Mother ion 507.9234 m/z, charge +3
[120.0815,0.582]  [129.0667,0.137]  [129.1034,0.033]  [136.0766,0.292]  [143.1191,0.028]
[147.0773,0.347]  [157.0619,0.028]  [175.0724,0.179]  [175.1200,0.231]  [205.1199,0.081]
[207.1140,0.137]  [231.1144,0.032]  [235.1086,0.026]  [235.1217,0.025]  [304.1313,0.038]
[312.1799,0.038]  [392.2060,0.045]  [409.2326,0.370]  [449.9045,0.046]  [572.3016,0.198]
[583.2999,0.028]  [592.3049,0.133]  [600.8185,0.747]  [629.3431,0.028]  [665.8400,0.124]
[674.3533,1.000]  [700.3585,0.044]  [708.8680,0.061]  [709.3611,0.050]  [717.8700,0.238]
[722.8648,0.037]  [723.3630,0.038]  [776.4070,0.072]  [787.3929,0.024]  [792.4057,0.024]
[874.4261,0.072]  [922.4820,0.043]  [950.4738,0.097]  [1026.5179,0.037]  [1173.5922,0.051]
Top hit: SSFGLRSSQYPHR [very high]
Mass error: -0.0 ppm; Intensity explained: 91%; Cleavages seen: 10 of 12; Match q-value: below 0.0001; Observed mass: 1520.748 Da; Order not shown by the fragments: G4-R6
Annotated peaks: Imm-F 120.0815; Imm-Y 136.0766; a2 147.0773; b2-H2O 157.0619; b2 175.0724; y1 175.1200; y3++ 205.1199; SF-CO internal 207.1140; SF internal 235.1086; PH internal 235.1217; b3-H2O 304.1313; y2 312.1799; y3-NH3 392.2060; y3 409.2326; y11+++ 449.9045; y4 572.3016; y10-NH3++ 592.3049; y10++ 600.8185; y11-NH3++ 665.8400; y11++ 674.3533; y5 700.3585; y12-H2O++ 708.8680; y12-NH3++ 709.3611; y12++ 717.8700; y6 787.3929; y7 874.4261; a9 922.4820; b9 950.4738

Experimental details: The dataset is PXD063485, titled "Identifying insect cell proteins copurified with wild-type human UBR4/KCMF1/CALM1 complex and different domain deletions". Species of origin: Trichoplusia ni. Sample details: strain: High Five cells; material: purified recombinant human UBR4/KCMF1/CALM1 complex with copurified insect proteins; extract: HisTrap affinity and size-exclusion purification. The protease used was trypsin. How were the spectra acquired? On Orbitrap Exploris 480, using HCD.